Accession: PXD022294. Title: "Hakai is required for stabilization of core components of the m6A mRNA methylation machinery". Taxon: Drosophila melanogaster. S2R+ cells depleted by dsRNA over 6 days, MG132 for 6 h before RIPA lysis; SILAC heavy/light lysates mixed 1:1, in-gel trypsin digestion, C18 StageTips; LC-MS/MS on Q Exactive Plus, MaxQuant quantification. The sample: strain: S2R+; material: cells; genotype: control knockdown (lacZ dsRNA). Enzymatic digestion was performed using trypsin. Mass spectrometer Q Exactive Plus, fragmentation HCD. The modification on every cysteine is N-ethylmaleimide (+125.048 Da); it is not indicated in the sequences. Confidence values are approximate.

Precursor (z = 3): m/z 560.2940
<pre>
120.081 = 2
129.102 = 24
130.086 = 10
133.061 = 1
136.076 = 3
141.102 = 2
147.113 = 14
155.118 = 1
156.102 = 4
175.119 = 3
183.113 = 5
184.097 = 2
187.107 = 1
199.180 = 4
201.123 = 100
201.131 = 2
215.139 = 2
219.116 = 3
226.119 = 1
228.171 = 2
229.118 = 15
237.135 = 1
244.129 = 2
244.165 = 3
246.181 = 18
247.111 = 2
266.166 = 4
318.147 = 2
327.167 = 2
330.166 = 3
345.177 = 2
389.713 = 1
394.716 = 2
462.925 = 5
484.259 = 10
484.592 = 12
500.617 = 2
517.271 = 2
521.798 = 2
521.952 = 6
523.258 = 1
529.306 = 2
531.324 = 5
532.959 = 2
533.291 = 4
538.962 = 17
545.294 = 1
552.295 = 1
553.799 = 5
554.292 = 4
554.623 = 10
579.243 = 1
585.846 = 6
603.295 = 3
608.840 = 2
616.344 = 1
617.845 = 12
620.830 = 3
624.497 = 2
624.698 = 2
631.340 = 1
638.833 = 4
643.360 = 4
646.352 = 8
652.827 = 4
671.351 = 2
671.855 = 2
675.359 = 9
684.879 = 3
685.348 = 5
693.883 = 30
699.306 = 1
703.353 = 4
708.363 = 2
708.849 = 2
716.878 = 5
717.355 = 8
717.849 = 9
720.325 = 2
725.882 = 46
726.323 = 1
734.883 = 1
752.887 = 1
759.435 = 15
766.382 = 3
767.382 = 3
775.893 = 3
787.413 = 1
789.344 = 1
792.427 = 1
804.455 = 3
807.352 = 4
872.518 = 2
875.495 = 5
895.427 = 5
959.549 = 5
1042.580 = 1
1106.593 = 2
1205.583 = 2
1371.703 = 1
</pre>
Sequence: DITDKM(+15.99)SLLDREVK 99%
Molecular formula: C70H123N19O26S | Theoretical neutral mass: 1677.8607 Da | Precursor error: -0.3 ppm | Cleavages seen: 13 of 13 | Residues whose order the peaks leave open: none
Peak identities: 147.113 = y1 | 246.181 = y2 | 531.324 = y4 | 266.166 = y4 2+ | 646.352 = y5 | 759.435 = y6 | 872.518 = y7 | 959.549 = y8 | 1106.593 = y9 | 553.799 = y9 2+ | 617.845 = y10 2+ | 675.359 = y11 2+ | 725.882 = y12 2+ | 484.259 = y12 3+ | 521.952 = y13 3+ | 229.118 = b2 | 330.166 = b3 | 720.325 = b6 | 807.352 = b7 | 517.271 = b9 2+ | 652.827 = b11 2+ | 717.355 = b12 2+ | 129.102 = y1-H2O | 130.086 = y1-NH3 | 228.171 = y2-H2O | 521.798 = y9-CH4SO 2+ | 585.846 = y10-CH4SO 2+ | 608.840 = y10-H2O 2+ | 643.360 = y11-CH4SO 2+ | 693.883 = y12-CH4SO 2+ | 716.878 = y12-H2O 2+ | 789.344 = b7-H2O | 201.123 = a2 | 538.962 = p-CH4SO 3+ | 554.292 = p-H2O 3+ | 554.623 = p-NH3 3+ | 215.139 = internal IT | 244.129 = internal DK | 327.167 = internal TDK-H2O | 345.177 = internal TDK | 484.592 = y12 3+ M+1